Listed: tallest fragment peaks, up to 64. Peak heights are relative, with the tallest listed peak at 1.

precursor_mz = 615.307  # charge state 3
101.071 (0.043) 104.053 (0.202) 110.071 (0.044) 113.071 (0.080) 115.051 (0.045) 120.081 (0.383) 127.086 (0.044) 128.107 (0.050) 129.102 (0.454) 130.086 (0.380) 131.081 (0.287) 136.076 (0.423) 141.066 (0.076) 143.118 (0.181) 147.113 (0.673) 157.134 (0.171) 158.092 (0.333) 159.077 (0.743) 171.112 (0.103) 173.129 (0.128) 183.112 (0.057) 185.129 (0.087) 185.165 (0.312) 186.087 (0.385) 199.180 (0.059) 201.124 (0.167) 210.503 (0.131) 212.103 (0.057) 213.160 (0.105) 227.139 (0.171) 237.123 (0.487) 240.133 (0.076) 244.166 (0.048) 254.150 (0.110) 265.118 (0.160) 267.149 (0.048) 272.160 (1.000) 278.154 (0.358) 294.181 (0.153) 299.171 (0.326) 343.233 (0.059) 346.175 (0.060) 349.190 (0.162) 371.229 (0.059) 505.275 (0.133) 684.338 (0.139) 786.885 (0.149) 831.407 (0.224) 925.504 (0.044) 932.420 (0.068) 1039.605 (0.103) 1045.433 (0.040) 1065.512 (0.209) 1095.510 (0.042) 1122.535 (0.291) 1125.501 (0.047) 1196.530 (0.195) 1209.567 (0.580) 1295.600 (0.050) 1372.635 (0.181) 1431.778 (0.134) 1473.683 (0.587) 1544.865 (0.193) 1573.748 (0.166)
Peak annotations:
y1+ +K: 147.11
y2+ +M: 278.15
y3+ +A: 349.19
y6+ +STF: 684.34
y7+ +F: 831.41
y9+ +PH: 1065.51
y10+ +G: 1122.54
y11+ +S: 1209.57
y12+ +Y: 1372.64
y13+ +T: 1473.68
y14++ +V: 786.89
b2+ +TG: 159.08
b3+ +L: 272.16
b4+ +V: 371.23
y1-H2O+: 129.10
y1-NH3+: 130.09
b2-H2O+: 141.07
b3-H2O+: 254.15
a2+: 131.08
a3+: 244.17
a4+: 343.23
internal-GL-CO: 143.12
internal-GL: 171.11
internal-VT-CO: 173.13
internal-VT-H2O: 183.11
internal-LV-CO: 185.17
internal-VT: 201.12
internal-LV: 213.16
internal-TY-CO: 237.12
internal-TY: 265.12
M immonium: 104.05
H immonium: 110.07
F immonium: 120.08
Y immonium: 136.08
Ranking: {"TGLVTYSGPHFSTFAMK": 0.99}
Modifications: none
Elemental formula: C85H126N20O24S
Theoretical neutral mass: 1842.8975 Da
Backbone bonds with an ion: 12 of 16
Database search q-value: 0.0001
Protein: Putative carboxypeptidase YocD (yocD, O35046)
Residues the ladder does not order: T1-G2, P9-H10, S12-F14

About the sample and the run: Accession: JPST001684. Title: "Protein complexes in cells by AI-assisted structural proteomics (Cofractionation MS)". Sample source (organism): Bacillus subtilis subsp. subtilis str. 168. Conditions of this sample: strain: 168. The peptides come from proteins digested with trypsin. Data acquired on Q Exactive.